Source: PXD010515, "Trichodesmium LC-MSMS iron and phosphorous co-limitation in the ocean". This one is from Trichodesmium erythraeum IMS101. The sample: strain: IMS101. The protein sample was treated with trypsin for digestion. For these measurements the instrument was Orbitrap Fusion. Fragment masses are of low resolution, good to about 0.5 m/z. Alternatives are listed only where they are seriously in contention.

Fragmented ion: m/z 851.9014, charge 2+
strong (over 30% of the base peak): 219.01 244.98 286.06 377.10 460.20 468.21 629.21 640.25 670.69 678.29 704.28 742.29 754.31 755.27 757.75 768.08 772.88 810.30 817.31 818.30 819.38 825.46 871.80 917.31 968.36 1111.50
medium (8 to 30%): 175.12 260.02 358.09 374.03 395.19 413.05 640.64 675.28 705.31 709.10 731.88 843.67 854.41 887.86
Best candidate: [Gln->pyro-Glu]-QISTDEEVNPM[Oxidation]TLAR (0.90)
Mods: cyclisation to pyroglutamate on the N-terminus and oxidation on M11 | Molecular formula: C70H115N19O28S | Calculated mass: 1701.7880 Da | Share of listed intensity explained: 34% | Bond coverage: 6 of 14 | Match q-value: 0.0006 | Protein match: ORF2 (Tery_4141, Q9KJL5) | Observed mass: 1701.788 Da
Identified fragments:
- y1, 175.12
- b4-H2O, 395.19
- b4, 413.05
- y4, 460.20
- b6-NH3, 640.25
- y6, 704.28
- y6 13C, 705.31
- y7, 818.30
- y7 13C, 819.38
- precursor-NH3(2+), 843.67
- y8, 917.31